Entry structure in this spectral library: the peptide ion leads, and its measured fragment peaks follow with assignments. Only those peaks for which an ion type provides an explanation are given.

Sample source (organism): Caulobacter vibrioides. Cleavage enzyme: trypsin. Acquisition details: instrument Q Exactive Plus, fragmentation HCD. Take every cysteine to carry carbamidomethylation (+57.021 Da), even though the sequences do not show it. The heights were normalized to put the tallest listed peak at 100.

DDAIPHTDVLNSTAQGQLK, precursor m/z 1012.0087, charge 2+
147.113 2% = y1 | 186.087 2% = internal-QG | 207.124 10% = internal-PH-CO | 231.061 19% = b2 | 235.119 75% = internal-PH |
260.198 15% = y2 | 274.103 8% = a3 | 300.155 2% = internal-DAI | 302.098 90% = b3 | 314.144 4% = internal-QGQ |
336.166 8% = internal-PHT | 387.185 4% = a4 | 415.182 7% = b4 | 445.277 20% = y4 | 451.193 10% = internal-PHTD |
550.260 11% = internal-PHTDV | 573.335 9% = y5 | 644.371 8% = y6 | 649.295 3% = b6 | 663.345 10% = internal-PHTDVL |
745.423 7% = y7 | 747.388 7% = y14-H2O++ | 756.393 14% = y14++ | 795.912 35% = y15-H2O++ | 804.920 100% = y15++ |
832.456 13% = y8 | 946.493 16% = y9 | 964.438 2% = b9 | 965.448 2% = b9 iso1 | 1002.998 3% = p-H2O++ |
1003.498 8% = p-NH3++ | 1059.573 17% = y10 | 1077.521 3% = b10 | 1158.645 10% = y11 | 1273.670 13% = y12 |
1356.707 4% = y13-H2O | 1357.706 7% = y13-NH3 | 1374.720 37% = y13 | 1511.781 8% = y14 | 1591.821 7% = y15-NH3 |
1608.838 46% = y15
Estimated confidence: 0.99

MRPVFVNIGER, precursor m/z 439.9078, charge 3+
120.081 100% = immonium F | 158.093 8% = y1-NH3 | 175.119 44% = y1 | 214.119 8% = internal-VN | 271.121 22% = b2-NH3 |
288.148 6% = b2 | 361.182 62% = y3 | 474.267 33% = y4 | 484.271 45% = b4 | 571.283 26% = y5-NH3 |
588.309 63% = y5 | 603.343 28% = a5 | 631.340 80% = b5 | 670.350 7% = y6-NH3 | 687.372 7% = y6 |
702.409 8% = a6 | 730.407 10% = b6 | 844.454 12% = b7
Estimated confidence: 0.99